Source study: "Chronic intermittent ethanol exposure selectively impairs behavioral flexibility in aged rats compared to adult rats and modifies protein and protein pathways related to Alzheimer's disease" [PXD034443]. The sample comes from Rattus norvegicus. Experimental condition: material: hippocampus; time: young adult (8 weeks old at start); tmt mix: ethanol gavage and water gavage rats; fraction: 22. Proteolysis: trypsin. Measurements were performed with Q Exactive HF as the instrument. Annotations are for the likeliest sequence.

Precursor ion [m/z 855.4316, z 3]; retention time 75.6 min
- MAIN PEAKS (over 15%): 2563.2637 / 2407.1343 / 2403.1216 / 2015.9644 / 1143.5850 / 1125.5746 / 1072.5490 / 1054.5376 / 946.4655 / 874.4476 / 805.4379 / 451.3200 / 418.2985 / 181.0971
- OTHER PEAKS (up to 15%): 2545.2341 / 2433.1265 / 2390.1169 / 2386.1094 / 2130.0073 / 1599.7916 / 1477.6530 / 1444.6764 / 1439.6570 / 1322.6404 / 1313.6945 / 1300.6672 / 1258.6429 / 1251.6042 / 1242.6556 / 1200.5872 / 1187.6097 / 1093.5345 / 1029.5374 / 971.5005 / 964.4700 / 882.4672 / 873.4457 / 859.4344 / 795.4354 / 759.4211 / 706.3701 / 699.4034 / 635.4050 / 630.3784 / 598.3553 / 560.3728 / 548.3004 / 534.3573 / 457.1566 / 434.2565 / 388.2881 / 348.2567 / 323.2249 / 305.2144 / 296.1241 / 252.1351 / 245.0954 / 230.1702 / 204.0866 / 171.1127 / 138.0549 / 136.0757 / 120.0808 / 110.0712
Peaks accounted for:
  874.4476 b5
  1125.5746 b8-18
  418.2985 b1
  1054.5376 b7-18
  451.3200 y1
  1143.5850 b8
  946.4655 y5
  1072.5490 b7
  882.4672 y5-64
  759.4211 b4
  1242.6556 b9
  699.4034 y3
  859.4344 y4
  598.3553 y2
  120.0808 F immonium
  305.2144 cleaved tag
  971.5005 b6
  1251.6042 y8
  635.4050 y3-64
  1029.5374 y6-64
  1093.5345 y6
  1187.6097 y8-64
  630.3784 b3
  795.4354 y4-64
  457.1566 int(PDED)
  1258.6429 y9-64
  171.1127 int(AV)
  1322.6404 y9
  534.3573 y2-64
  1313.6945 b10
Potential peptides: {"(+304.21)-LPDEDPTAVAGTFSC(+57.02)TM(+15.99)K(+304.21)": "99%"}
Calculated mass: 2563.2795 Da
Share of listed intensity explained: 49%
Bonds covered: 15 of 17
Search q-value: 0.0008
From protein: Coatomer subunit gamma (Copg2, A0ABK0L4I3)
Species: Rattus norvegicus
Stretches of unproven order: P2-D3, G11-T12